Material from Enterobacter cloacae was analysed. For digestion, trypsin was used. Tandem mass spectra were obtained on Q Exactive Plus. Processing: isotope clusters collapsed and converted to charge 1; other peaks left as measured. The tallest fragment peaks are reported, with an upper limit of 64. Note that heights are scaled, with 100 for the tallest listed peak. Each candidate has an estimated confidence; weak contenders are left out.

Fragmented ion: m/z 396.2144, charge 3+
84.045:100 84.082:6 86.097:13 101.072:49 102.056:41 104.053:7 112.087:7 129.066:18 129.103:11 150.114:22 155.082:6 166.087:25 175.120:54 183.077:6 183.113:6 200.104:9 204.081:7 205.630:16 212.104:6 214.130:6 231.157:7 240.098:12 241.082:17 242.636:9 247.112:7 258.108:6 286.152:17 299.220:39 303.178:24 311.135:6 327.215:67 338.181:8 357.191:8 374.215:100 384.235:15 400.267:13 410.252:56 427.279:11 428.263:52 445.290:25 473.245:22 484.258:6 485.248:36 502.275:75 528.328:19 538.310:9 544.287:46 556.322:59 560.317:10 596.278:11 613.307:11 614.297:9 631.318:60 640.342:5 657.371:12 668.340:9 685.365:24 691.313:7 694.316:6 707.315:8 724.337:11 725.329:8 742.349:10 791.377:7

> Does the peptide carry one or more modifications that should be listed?
None.

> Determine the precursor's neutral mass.
Subtract 1.00728 from the m/z and multiply the result by 3: 1185.621 Da.

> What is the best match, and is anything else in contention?
RGITQEQAQR - 99%

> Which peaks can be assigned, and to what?
175.120 → y1
303.178 → y2
374.215 → y3
502.275 → y4
631.318 → y5
214.130 → b2
327.215 → b3
428.263 → b4
556.322 → b5
685.365 → b6
286.152 → y2-NH3
357.191 → y3-NH3
485.248 → y4-NH3
613.307 → y5-H2O
614.297 → y5-NH3
742.349 → y6-NH3
410.252 → b4-H2O
205.630 → b4-H2O 2+
538.310 → b5-H2O
668.340 → b6-NH3
299.220 → a3
400.267 → a4
528.328 → a5
657.371 → a6
200.104 → int QA
240.098 → int QE-H2O
258.108 → int QE
84.045 → imm E-H2O
86.097 → imm L/I
101.072 → imm Q
102.056 → imm E
112.087 → imm R-NH3

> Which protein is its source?
NADP-dependent malic enzyme (maeB, A0AA42QWB2), residues 521 to 530; the same sequence is also encoded elsewhere (other genes: 4).